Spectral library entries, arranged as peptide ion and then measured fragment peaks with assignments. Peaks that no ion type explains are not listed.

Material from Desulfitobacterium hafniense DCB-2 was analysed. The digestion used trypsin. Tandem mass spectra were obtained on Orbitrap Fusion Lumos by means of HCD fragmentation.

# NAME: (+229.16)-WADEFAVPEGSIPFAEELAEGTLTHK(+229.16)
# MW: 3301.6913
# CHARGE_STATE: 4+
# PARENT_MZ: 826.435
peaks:
949.464 [100%] b6; 731.358 [66%] b4; 878.427 [59%] b5; 1048.533 [38%] b7
885.538 [31%] y6; 120.081 [29%] F immonium; 602.315 [28%] b3; 1085.618 [28%] y8
376.277 [28%] y1; 614.384 [25%] y3; 284.125 [24%] int PEG; 513.337 [24%] y2
1014.581 [23%] y7; 230.171 [22%] intact tag; 371.157 [21%] int PEGS; 227.103 [21%] int PE
199.108 [17%] int PE-CO; 217.134 [17%] int PF-CO; 921.469 [16%] a6; 245.129 [16%] int PF
316.166 [15%] int PFA; 850.431 [15%] a5; 886.477 [13%] y14++; 1198.701 [13%] y9
574.252 [12%] int PFAEE; 727.468 [12%] y4; 445.209 [10%] int PFAE; 1327.744 [8%] y10
687.336 [8%] int PFAEEL; 828.516 [8%] y5; 1020.539 [7%] a7; 487.288 [7%] b2
703.363 [7%] a4; 1771.941 [7%] y14; 416.251 [6%] b1
Confidence: secure, 99%

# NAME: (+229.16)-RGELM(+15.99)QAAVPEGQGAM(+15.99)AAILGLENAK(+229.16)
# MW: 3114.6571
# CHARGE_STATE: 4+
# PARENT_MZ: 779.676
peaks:
601.334 [100%] b9++; 860.507 [55%] y6; 551.800 [33%] b8++; 1201.660 [31%] b9
561.358 [30%] y3; 973.592 [29%] y7; 870.952 [28%] b15++; 376.277 [28%] y1
690.401 [27%] y4; 835.433 [23%] b14++; 714.382 [23%] b11++; 447.315 [18%] y2
1137.662 [16%] b9-CH4SO; 806.923 [15%] b13++; 742.893 [14%] b12++; 230.171 [14%] intact tag
803.486 [12%] y5; 516.281 [12%] b7++; 1015.508 [12%] b18++; 1173.666 [11%] a9
944.470 [11%] b16++; 412.184 [11%] int PEGQ; 1086.676 [9%] y8; 219.081 [9%] int AM(+15.99)
1102.592 [8%] b8; 979.989 [8%] b17++; 469.206 [8%] int PEGQG; 227.103 [7%] int PE
1038.594 [6%] b8-CH4SO
Confidence: secure, 99%

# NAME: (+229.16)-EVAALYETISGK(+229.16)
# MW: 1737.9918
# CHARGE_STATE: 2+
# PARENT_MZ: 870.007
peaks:
359.214 [100%] b1; 230.171 [100%] intact tag; 600.358 [93%] b4; 529.321 [72%] b3
458.283 [58%] b2; 520.332 [54%] y3; 713.442 [50%] b5; 331.219 [35%] a1
433.299 [31%] y2; 1006.552 [27%] b7 iso1; 1026.570 [25%] y7; 863.507 [24%] y6
877.509 [24%] b6 iso1; 376.278 [23%] y1; 734.464 [23%] y5; 430.288 [22%] a2
1005.548 [22%] b7; 876.505 [22%] b6; 633.416 [16%] y4; 572.363 [11%] a4
501.326 [10%] a3; 1106.596 [10%] b8; 1139.655 [10%] y8; 685.447 [8%] a5
136.076 [8%] Y immonium; 1210.692 [8%] y9; 1281.728 [7%] y10
Confidence: secure, 99%

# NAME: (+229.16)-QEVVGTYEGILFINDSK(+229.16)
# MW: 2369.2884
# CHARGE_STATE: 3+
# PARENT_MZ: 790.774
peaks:
1192.607 [100%] b9; 463.309 [61%] y2; 692.379 [59%] y4; 843.479 [55%] b6
136.076 [53%] Y immonium; 685.410 [50%] b4; 230.171 [43%] intact tag; 586.342 [43%] b3
805.464 [34%] y5; 952.532 [32%] y6; 825.469 [31%] b6-H2O; 487.273 [30%] b2
742.432 [29%] b5; 120.081 [25%] F immonium; 376.277 [25%] y1; 578.336 [24%] y3
1135.586 [21%] b8; 1006.543 [17%] b7; 1305.691 [16%] b10; 233.165 [15%] int LF-CO
350.136 [14%] int YEG; 293.114 [14%] int YE; 1065.617 [11%] y7; 413.238 [9%] int EGIL
261.160 [8%] int LF; 358.230 [8%] b1; 988.533 [8%] b7-H2O; 675.353 [7%] y4-NH3
815.484 [7%] a6; 978.548 [6%] a7
Confidence: secure, 99%

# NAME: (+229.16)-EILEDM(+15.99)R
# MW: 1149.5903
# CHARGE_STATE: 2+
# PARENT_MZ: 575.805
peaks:
258.157 [100%] y2-CH4SO; 829.453 [70%] b5; 543.805 [61%] precursor-CH4SO++; 359.215 [27%] b1
472.299 [23%] b2; 585.383 [19%] b3; 175.120 [16%] y1; 714.426 [16%] b4
322.156 [15%] y2; 230.171 [15%] intact tag; 331.219 [10%] a1; 444.304 [8%] a2
158.093 [8%] y1-NH3; 728.395 [7%] y6-CH4SO; 801.458 [6%] a5; 686.431 [5%] a4
373.185 [5%] y3-CH4SO; 615.312 [3%] y5-CH4SO; 557.388 [3%] a3; 102.055 [3%] E immonium
112.087 [2%] R-NH3 immonium; 912.490 [2%] b6-CH4SO
Confidence: secure, 99%

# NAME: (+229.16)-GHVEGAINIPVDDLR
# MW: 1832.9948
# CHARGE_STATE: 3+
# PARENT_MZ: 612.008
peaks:
355.197 [100%] b5++; 714.380 [95%] y6; 288.204 [93%] y2; 424.253 [78%] b2
390.716 [64%] b6++; 780.423 [48%] b6; 709.386 [24%] b5; 175.120 [22%] y1
752.428 [21%] a6; 941.508 [20%] y8; 523.322 [20%] b3; 403.232 [19%] y3
1007.551 [19%] b8; 326.686 [17%] b4++; 427.184 [16%] int PVDD; 652.365 [16%] b4
169.134 [16%] int PV-CO; 617.328 [13%] y5; 396.258 [13%] a2; 228.135 [12%] int IN
827.465 [10%] y7; 262.164 [10%] b3++; 893.507 [10%] b7; 518.259 [9%] y4
230.171 [9%] intact tag; 287.193 [8%] b1; 200.140 [8%] int IN-CO; 495.326 [7%] a3
212.630 [7%] b2++; 357.694 [7%] y6++; 312.157 [7%] int PVD; 197.129 [6%] int PV
271.178 [6%] y2-NH3; 447.258 [6%] b7++
Confidence: secure, 99%